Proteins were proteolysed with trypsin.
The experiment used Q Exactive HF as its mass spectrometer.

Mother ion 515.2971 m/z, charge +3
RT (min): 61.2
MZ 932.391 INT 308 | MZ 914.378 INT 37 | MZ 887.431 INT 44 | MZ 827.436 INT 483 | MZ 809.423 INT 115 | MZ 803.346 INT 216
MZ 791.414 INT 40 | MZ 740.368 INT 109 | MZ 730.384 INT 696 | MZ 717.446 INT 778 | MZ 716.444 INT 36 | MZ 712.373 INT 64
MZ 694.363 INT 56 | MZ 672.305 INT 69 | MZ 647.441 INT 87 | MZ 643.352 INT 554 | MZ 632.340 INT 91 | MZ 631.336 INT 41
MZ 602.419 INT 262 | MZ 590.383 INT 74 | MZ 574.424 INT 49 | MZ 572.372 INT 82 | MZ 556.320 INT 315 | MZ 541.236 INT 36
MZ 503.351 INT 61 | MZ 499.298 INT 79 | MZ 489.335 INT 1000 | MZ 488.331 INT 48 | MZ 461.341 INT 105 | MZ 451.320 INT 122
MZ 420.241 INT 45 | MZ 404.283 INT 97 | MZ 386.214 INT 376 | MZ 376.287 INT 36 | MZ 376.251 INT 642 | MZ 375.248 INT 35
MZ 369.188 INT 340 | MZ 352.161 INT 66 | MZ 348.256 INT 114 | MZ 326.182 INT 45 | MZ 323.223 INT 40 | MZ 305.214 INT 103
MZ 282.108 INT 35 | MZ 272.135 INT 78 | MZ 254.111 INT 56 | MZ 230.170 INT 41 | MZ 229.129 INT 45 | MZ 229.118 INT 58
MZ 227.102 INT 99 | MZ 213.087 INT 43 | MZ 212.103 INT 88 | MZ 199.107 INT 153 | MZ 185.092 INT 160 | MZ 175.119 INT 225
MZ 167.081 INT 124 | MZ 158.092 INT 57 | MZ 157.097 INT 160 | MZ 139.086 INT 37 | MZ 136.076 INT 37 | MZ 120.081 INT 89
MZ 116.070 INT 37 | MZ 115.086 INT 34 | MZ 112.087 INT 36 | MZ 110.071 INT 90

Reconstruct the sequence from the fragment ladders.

In neutral form, the 3+ precursor at m/z 515.2971 has a mass of 1542.869 Da.

y fragments, read from the C-terminus, starting with one water and one proton (19.018):
y1 175.119: +156.101 = R
y3 386.214: +211.095 = a mass that would fit N + P
y4 499.298: +113.084 = L/I
y5 556.320: +57.022 = G
y6 643.352: +87.032 = S
y7 730.384: +87.032 = S
y8 827.436: +97.052 = P
Subtract the last y ion from the whole peptide (MH+): 716.44 = unidentified residues

b series read N-terminus first; origin at a proton (1.007):
b1 376.251: +375.244 = A with the terminal +304.21
b2 489.335: +113.084 = L/I
b3 602.419: +113.084 = L/I
b4 717.446: +115.027 = D

So far the sequence reads (+304.21)-ALLDPSSGL<211.095>R, with masses in place of the unread parts. Read L as L or I.

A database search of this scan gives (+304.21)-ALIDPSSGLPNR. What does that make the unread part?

PN accounts for the 211.095 gap (calc. 211.096).
Total: 1542.869 Da calculated, 1542.869 Da from the precursor.

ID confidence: 99%
Peak assignments:
112.087 → Imm-R-NH3
157.097 → int(PS-CO)
158.092 → y1-NH3
167.081 → int(PS-H2O)
175.119 → y1
185.092 → int(PS)
212.103 → int(PN)
213.087 → int(DP)
229.118 → int(ID)
272.135 → y2-NH3
305.214 → intact tag
348.256 → a1
369.188 → y3-NH3
376.251 → b1
386.214 → y3
461.341 → a2
489.335 → b2
499.298 → y4
556.320 → y5
574.424 → a3
602.419 → b3
643.352 → y6
712.373 → y7-H2O
717.446 → b4
730.384 → y7
809.423 → y8-H2O
827.436 → y8